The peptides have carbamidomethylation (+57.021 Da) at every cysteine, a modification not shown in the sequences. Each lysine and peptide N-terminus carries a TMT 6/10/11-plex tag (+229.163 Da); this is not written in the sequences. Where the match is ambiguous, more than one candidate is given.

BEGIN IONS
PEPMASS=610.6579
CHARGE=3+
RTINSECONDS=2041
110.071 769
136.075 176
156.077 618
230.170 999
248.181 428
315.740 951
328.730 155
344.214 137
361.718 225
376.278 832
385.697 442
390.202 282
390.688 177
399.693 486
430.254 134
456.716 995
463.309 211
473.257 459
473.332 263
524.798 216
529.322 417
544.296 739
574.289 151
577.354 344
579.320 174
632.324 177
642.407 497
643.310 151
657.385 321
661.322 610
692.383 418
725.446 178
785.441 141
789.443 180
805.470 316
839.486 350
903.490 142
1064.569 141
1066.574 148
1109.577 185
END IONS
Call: CPSSHNILDNSK
Assignment confidence: 0.99
Chemical formula: C71[13C]8H130N20[15N]2O25S; Monoisotopic mass: 1828.9507 Da; Precursor mass error: +0.6 ppm; Share of listed intensity explained: 46%; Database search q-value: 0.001; Protein: 7-methylguanosine phosphate-specific 5'-nucleotidase (Nt5c3b, Q3UFY7); Protein positions: 56-67; Organism: Mus musculus; Neutral mass: 1828.952 Da; Order not fixed by the main ion series: P2-S3
Interpreted peaks:
230.170 → cleaved tag
456.716 → b6^2
376.278 → y1
110.071 → immonium H
661.322 → b4
399.693 → b5^2
692.383 → y4
577.354 → y3
805.470 → y5
390.202 → b1
463.309 → y2
390.688 → b5-H2O^2
574.289 → b3
643.310 → b4-H2O

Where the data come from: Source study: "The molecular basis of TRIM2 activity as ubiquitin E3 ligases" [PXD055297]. The study's record names Homo sapiens and Mus musculus. The enzyme used for digestion was trypsin. Fragmented using HCD.